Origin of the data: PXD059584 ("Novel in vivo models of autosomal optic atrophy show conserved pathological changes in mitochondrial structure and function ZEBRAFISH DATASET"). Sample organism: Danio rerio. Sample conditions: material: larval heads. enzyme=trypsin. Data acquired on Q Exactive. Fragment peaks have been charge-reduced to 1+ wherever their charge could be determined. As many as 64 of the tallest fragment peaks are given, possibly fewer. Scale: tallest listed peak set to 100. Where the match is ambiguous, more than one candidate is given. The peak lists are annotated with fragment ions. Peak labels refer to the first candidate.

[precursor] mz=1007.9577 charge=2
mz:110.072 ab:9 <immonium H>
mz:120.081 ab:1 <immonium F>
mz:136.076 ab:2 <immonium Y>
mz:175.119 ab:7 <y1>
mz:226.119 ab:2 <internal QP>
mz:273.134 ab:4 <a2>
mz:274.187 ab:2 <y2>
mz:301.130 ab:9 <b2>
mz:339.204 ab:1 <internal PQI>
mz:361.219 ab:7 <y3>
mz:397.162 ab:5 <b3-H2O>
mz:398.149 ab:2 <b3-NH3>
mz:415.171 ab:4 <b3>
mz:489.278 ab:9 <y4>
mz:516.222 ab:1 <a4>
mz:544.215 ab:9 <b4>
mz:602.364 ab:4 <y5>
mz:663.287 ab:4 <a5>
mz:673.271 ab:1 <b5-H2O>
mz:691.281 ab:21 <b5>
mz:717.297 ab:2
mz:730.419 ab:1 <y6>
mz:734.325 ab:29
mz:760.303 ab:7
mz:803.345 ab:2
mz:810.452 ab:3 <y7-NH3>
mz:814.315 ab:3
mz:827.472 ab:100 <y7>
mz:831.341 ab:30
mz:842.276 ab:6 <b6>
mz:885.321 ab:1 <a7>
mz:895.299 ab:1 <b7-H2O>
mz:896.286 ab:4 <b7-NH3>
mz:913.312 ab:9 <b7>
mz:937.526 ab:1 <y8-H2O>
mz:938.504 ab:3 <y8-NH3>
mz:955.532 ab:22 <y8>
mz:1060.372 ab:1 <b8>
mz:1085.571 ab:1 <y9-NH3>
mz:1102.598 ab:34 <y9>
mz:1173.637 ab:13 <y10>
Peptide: HYNEFC(triox)AFQPQIQSVR
Confidence: 90%
Precursor mass error: +0.3 ppm; Share of listed intensity explained: 81%; Protein match: Beta-crystallin B1 (crybb1, Q6DGZ8); Position in protein: 197-212; Precursor neutral mass: 2013.901 Da; Residues whose order the peaks leave open: H1-Y2